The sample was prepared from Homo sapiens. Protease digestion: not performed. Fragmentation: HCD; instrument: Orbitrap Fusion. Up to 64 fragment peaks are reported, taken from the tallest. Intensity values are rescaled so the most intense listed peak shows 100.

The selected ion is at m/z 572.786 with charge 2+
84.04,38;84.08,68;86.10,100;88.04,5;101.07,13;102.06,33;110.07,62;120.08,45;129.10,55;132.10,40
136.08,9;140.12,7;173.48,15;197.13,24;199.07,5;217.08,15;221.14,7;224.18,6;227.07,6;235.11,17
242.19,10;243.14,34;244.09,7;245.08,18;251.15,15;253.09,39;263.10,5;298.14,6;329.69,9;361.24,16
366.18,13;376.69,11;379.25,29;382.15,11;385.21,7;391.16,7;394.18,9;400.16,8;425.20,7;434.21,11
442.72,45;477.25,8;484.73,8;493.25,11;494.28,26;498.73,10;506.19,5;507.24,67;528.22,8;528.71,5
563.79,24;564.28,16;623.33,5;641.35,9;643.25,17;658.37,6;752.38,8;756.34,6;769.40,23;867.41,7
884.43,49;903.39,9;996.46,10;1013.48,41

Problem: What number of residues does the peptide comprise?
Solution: Length: 9 residues.

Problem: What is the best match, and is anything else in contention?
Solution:
#1 KLHDFQDEI - 99%

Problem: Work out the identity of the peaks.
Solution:
y1	132.10
y7	903.39
b2	242.19
b3	379.25
b4	494.28
b5	641.35
b6	769.40
b6++	385.21
b7	884.43
b7++	442.72
b8	1013.48
b8++	507.24
y2-H2O	243.14
b2-H2O	224.18
b3-H2O	361.24
b4-NH3	477.25
b5-H2O	623.33
b6-NH3	752.38
b6-NH3++	376.69
b7-NH3	867.41
b7-NH3++	434.21
b8-NH3	996.46
b8-NH3++	498.73
p-H2O++	563.79
p-NH3++	564.28
int(DE-CO)	217.08
int(DE-H2O)	227.07
int(DF-CO)	235.11
int(QD)	244.09
int(DE)	245.08
int(LH)	251.15
int(HD)	253.09
int(DF)	263.10
int(LHD)	366.18
int(DFQ)	391.16
int(HDF)	400.16
int(DFQD)	506.19
int(HDFQ)	528.22
Imm-E-H2O	84.04
Imm-K-NH3	84.08
Imm-L/I	86.10
Imm-D	88.04
Imm-Q	101.07
Imm-E	102.06
Imm-H	110.07
Imm-F	120.08

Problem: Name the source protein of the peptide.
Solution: E3 ubiquitin-protein ligase BRE1A (RNF20, Q5VTR2), residues 857 to 865.

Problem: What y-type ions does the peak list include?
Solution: y1 and y7.